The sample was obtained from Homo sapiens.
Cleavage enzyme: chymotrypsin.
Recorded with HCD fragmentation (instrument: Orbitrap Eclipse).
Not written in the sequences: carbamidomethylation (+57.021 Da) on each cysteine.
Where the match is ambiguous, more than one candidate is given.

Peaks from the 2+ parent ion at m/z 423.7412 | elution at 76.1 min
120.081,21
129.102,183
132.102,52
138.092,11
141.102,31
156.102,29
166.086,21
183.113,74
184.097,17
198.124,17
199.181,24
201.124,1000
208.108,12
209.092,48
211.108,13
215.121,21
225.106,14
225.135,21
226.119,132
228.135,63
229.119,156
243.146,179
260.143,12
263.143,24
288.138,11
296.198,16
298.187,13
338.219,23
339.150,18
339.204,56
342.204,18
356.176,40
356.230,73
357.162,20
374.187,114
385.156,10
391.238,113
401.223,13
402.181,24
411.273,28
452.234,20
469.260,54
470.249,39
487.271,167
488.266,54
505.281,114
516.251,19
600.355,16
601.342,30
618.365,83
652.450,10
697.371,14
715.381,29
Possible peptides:
1) DLINKML (confidence 0.90)
Elemental formula: C37H67N9O11S; Calculated mass: 845.4681 Da; Error: -0.3 ppm; Explained intensity: 66%; Bond coverage: 5 of 6; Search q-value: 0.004; Neutral mass: 845.468 Da; Cleavage: one end was not made by the enzyme; Order taken from the database: D1-L2
Explained peaks: 132.10 (y1), 201.12 (a2), 211.11 (b2-H2O), 228.14 (internal IN), 229.12 (b2), 243.15 (internal NK), 260.14 (internal KM), 263.14 (y2), 342.20 (b3), 356.23 (internal INK), 374.19 (internal NKM), 391.24 (y3), 487.27 (y4-H2O), 505.28 (y4), 601.34 (y5-NH3), 618.37 (y5), 697.37 (b6-H2O), 715.38 (b6)